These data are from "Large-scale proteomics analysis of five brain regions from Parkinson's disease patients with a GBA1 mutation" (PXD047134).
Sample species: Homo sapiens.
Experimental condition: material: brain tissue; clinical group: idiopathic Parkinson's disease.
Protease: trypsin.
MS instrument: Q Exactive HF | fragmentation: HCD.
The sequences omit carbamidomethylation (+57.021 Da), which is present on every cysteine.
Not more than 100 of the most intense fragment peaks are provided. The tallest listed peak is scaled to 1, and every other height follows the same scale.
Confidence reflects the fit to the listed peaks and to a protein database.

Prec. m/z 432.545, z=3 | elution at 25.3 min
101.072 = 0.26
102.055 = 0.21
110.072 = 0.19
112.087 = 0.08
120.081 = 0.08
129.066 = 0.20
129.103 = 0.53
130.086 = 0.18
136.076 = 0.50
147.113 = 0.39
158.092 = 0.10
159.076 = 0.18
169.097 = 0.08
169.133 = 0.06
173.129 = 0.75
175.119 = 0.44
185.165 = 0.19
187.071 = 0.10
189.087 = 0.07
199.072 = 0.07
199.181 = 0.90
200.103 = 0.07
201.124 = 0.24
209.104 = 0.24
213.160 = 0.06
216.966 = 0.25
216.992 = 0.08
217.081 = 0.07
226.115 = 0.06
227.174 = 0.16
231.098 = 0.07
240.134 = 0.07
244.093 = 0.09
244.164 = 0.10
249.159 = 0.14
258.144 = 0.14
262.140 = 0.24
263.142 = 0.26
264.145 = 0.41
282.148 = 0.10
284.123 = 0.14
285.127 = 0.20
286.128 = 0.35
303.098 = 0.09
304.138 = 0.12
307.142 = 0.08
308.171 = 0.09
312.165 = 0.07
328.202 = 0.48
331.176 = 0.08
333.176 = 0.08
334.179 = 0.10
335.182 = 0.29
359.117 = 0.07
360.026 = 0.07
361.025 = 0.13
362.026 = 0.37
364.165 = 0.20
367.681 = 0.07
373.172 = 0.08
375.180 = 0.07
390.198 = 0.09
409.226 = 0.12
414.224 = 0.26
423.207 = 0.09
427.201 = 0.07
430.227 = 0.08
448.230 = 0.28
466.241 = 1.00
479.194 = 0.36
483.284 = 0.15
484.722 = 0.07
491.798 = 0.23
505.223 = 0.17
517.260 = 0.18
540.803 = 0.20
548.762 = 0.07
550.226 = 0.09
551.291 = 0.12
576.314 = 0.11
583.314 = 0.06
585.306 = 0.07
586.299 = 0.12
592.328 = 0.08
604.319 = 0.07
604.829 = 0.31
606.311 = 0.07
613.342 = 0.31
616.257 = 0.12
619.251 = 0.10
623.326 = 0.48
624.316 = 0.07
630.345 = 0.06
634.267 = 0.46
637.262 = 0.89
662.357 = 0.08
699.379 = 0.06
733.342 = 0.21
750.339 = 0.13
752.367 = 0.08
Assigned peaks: 147.113 y(1)+, 390.198 y(3)+, 505.223 y(4)+, 634.267 y(5)+, 733.342 y(6)+, 209.104 b(2)+, 308.171 b(3)+, 466.241 b(5)+, 282.148 b(6)++, 662.357 b(7)+, 129.103 y(1)-H2O+, 130.086 y(1)-NH3+, 258.144 y(2)-H2O+, 373.172 y(3)-NH3+, 616.257 y(5)-H2O+, 448.230 b(5)-H2O+, 359.117 int EDN, 102.055 imm. E, 110.072 imm. H
Putative peptide: AHVTGPVEDNEK (99%)
Molecular formula: C54H86N16O21 | Intensity explained: 24% | Bonds covered: 8 of 11 | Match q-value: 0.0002 | Protein: Plexin-A1 (PLXNA1, Q9UIW2) | Species: Homo sapiens | Precursor neutral mass: 1294.613 Da | Order not shown by the fragments: A1-H2, T4-G5, N10-E11